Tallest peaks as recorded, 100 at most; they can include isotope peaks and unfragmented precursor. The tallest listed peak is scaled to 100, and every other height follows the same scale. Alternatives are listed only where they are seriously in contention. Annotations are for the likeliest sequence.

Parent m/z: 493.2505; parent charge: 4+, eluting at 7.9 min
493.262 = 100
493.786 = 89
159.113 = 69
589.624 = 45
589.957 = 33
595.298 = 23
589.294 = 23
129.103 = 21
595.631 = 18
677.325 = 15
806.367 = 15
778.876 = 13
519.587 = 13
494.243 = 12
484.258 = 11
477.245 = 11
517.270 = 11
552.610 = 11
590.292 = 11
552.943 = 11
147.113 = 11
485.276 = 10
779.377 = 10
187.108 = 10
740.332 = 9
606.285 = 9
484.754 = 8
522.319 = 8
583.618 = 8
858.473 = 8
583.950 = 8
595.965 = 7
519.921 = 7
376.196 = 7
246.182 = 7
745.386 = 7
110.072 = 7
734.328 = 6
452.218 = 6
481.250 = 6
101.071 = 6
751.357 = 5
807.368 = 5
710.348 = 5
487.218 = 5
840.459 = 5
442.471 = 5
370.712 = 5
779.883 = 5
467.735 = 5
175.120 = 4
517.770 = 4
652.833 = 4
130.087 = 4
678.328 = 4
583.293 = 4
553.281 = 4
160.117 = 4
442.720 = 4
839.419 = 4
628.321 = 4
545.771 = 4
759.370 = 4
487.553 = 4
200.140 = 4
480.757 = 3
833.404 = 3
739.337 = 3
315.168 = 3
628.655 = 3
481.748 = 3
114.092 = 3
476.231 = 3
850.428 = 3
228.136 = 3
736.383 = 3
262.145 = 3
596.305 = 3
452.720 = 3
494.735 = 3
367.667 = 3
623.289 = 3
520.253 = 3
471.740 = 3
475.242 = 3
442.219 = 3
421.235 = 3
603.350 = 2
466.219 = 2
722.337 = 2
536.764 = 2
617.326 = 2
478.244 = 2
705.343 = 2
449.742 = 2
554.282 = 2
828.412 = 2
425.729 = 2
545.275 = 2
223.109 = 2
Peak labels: y1 at 175.120, y3 at 376.196, y4 at 477.245, y5 at 606.285, y6 at 677.325, y7 at 806.367, y8²⁺ at 467.735, y9²⁺ at 517.270, y11²⁺ at 652.833, y12²⁺ at 710.348, y13²⁺ at 778.876, y13³⁺ at 519.587, y14²⁺ at 828.412, y14³⁺ at 552.610, y15³⁺ at 595.298, y16³⁺ at 628.321, b2 at 187.108, b3 at 315.168, a2 at 159.113, int(VQ-CO) at 200.140, int(VQ) at 228.136, imm(Q) at 101.071, imm(H) at 110.072, a2 iso1 at 160.117, y4 iso1 at 478.244, y9²⁺ iso1 at 517.770, y13³⁺ iso1 at 519.921, y13³⁺ iso2 at 520.253, y14³⁺ iso1 at 552.943, y14³⁺ iso2 at 553.281, y15³⁺ iso1 at 595.631, y15³⁺ iso2 at 595.965, y15³⁺ iso3 at 596.305, y16³⁺ iso1 at 628.655, y6 iso1 at 678.328, y13²⁺ iso1 at 779.377, y13²⁺ iso2 at 779.883, y7 iso1 at 807.368
Proposed peptide: SVQVHDRDVKEAETNSR (very high, 99%)
Modified residues: none
Explained intensity: 37%
Bond coverage: 14 of 16
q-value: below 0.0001
Observed mass: 1968.973 Da
Residues whose order the peaks leave open: R7-D8, N15-S16

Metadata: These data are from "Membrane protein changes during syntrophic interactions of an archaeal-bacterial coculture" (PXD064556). The study covers Nitratidesulfovibrio vulgaris str. Hildenborough and Methanococcus maripaludis S2. Recorded for this sample: material: whole cells; medium: CCMA medium, anaerobic, 37 °C; time: stationary phase. Enzyme: trypsin. Acquisition details: instrument Orbitrap Exploris 480, fragmentation HCD.